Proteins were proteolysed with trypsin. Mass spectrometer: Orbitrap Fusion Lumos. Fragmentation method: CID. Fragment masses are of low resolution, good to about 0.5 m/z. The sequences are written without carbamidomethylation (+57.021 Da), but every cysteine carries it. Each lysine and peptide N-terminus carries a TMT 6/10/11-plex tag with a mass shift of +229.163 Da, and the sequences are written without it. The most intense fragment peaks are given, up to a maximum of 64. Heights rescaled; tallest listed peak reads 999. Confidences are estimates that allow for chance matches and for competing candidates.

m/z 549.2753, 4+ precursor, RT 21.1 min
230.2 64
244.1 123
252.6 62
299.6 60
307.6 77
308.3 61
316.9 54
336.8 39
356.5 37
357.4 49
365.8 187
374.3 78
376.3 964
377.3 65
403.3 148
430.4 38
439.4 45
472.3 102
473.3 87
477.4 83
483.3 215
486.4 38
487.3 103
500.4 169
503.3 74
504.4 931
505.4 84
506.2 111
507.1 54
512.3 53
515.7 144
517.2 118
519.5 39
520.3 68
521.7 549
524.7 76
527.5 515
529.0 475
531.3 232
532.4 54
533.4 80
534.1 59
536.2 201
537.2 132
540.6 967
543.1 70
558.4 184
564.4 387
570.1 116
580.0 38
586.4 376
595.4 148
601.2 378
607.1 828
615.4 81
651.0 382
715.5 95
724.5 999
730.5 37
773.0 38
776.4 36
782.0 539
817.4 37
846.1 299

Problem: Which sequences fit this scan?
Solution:
* QDAQDRLDEM(ox)DQQK (confidence 99%)

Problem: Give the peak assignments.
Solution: 376.3 y1, 504.4 y2, 570.1 y7(2+), 472.3 b6(2+), 529.0 b7(2+), 586.4 b8(2+), 651.0 b9(2+), 724.5 b10(2+), 782.0 b11(2+), 846.1 b12(2+), 486.4 y2-H2O, 487.3 y2-NH3, 615.4 y3-NH3, 715.5 b10-H2O(2+), 377.3 y1 13C, 505.4 y2 13C